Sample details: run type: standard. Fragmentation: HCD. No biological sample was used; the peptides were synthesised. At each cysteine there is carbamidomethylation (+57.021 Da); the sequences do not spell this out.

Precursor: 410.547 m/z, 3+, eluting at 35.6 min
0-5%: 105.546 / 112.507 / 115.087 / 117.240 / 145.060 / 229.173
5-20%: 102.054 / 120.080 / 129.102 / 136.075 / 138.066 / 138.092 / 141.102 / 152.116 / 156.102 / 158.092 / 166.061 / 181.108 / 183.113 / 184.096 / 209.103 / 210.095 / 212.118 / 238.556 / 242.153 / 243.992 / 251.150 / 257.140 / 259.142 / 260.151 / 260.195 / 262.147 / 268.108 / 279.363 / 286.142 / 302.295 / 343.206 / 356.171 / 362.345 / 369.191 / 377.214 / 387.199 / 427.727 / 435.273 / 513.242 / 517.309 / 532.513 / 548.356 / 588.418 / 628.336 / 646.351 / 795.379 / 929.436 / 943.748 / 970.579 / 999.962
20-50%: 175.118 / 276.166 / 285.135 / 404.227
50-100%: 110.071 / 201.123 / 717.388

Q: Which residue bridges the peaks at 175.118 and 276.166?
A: For a gap of 101.048, the match is threonine (T), with residue mass 101.048.

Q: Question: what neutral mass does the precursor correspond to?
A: 1228.619 Da [(m/z − 1.00728) × 3].

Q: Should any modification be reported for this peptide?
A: No modifications to list.

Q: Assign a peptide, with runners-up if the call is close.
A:
  DLFHAELQTR | 99%

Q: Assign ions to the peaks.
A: imm. E (102.054); imm. H (110.071); imm. F (120.080); y1-17 (158.092); y1 (175.118); int. HA-28 (181.108); a2 (201.123); int. HA (209.103); int. FH-28 (257.140); y2-17 (259.142); y2 (276.166); int. FH (285.135); int. FHA (356.171); y3-17 (387.199); y3 (404.227); y7^2 (427.727); b4 (513.242); y4 (517.309); y5-18 (628.336); y5 (646.351); y6 (717.388)

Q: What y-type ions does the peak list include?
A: y1, y2, y3, y4, y5, y6 and y7.